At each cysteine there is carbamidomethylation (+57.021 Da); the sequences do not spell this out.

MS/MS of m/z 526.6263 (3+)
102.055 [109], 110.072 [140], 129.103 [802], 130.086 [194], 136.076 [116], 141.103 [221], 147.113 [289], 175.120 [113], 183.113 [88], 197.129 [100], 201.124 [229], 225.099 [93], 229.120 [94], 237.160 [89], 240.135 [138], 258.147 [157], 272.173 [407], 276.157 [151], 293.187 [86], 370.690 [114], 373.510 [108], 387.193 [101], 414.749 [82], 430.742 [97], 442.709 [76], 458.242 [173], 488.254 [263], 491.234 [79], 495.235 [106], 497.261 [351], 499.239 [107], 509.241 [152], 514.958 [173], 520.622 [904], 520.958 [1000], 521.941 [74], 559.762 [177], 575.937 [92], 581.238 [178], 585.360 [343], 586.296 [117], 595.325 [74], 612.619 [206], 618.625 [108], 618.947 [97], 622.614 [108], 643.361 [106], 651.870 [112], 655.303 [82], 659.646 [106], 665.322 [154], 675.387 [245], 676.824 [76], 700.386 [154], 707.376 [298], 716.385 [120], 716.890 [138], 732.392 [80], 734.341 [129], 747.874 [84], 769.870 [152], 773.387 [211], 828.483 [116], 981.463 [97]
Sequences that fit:
1. EVVRHEKDPVLEK (prob. 99%)
Modified residues: none
Molecular formula: C69H116N20O22
Calculated mass: 1576.8573 Da
Mass error: -0.1 ppm
Share of listed intensity explained: 59%
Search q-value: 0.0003
From protein: Envoplakin (Evpl, Q9D952)
Protein positions: 1317-1329
Species: Mus musculus
Measured neutral mass: 1576.857 Da
Ion assignments: 520.958 is p-NH3+++ | 520.622 is p-H2O+++ | 129.103 is y1-H2O+ | 497.261 is b8++ | 585.360 is y5+ | 707.376 is b12-H2O++ | 147.113 is y1+ | 488.254 is b8-H2O++ | 675.387 is y11++ | 201.124 is a2+ | 130.086 is y1-NH3+ | 258.147 is y2-H2O+ | 700.386 is y6+ | 276.157 is y2+ | 110.072 is H immonium | 716.890 is b12++ iso1 | 716.385 is b12++ | 828.483 is y7+ | 651.870 is b11++ | 102.055 is a1+ | 643.361 is b11-NH3++ | 197.129 is internal PV | 430.742 is b7-H2O++ | 229.120 is b2+ | 293.187 is y5++ | 414.749 is y7++ | 732.392 is b6-H2O+ | 595.325 is b10++

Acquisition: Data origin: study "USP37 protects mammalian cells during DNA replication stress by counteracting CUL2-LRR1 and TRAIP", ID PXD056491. Sample origin: Mus musculus. The enzyme used for digestion was trypsin. The peptides were measured on Q Exactive.